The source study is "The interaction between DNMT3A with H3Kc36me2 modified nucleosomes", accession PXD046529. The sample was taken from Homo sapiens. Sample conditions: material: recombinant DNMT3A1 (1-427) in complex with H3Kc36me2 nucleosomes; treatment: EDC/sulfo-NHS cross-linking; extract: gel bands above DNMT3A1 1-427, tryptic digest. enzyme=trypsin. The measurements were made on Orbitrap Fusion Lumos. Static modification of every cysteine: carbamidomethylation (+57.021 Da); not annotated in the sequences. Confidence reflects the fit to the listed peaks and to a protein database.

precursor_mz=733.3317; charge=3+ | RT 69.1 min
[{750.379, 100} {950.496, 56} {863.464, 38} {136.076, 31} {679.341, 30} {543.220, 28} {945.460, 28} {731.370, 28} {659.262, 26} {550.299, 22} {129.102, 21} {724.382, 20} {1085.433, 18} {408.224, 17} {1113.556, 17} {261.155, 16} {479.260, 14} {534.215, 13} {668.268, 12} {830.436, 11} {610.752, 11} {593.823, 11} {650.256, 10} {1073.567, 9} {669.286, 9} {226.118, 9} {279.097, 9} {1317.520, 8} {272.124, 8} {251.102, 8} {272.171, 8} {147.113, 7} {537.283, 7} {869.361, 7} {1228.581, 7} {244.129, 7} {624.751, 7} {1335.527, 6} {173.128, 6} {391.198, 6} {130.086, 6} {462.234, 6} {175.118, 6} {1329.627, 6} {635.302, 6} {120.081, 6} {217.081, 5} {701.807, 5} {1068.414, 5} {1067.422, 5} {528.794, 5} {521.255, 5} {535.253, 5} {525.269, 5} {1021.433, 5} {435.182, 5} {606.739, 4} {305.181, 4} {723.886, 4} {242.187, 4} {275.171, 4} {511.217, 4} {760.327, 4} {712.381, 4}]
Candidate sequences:
  NK(ac)HM(ox)NADTDYSIAEAAFNK [55%]
  (ac)-NKHM(ox)NADTDYSIAEAAFNK [25%]
The fragments leave the site open.
Measured neutral mass: 2196.973 Da
Matched peaks for the leading candidate: 120.081 -> Imm-F; 129.102 -> y1-H2O; 130.086 -> y1-NH3; 136.076 -> Imm-Y; 147.113 -> y1; 217.081 -> internal DT; 244.129 -> y2-NH3; 251.102 -> internal YS; 261.155 -> y2; 272.124 -> internal AEA; 279.097 -> internal DY; 391.198 -> y3-NH3; 408.224 -> y3; 435.182 -> b7 2+; 462.234 -> y4-NH3; 479.260 -> y4; 534.215 -> b9-H2O 2+; 543.220 -> b9 2+; 550.299 -> y5; 624.751 -> b10 2+; 659.262 -> b11-H2O 2+; 668.268 -> b11 2+; 679.341 -> y6; 750.379 -> y7; 760.327 -> b13 2+; 863.464 -> y8; 869.361 -> b7; 950.496 -> y9; 1021.433 -> b9-CH4SO; 1067.422 -> b9-H2O; 1068.414 -> b9-NH3; 1085.433 -> b9; 1113.556 -> y10; 1228.581 -> y11; 1317.520 -> b11-H2O; 1329.627 -> y12; 1335.527 -> b11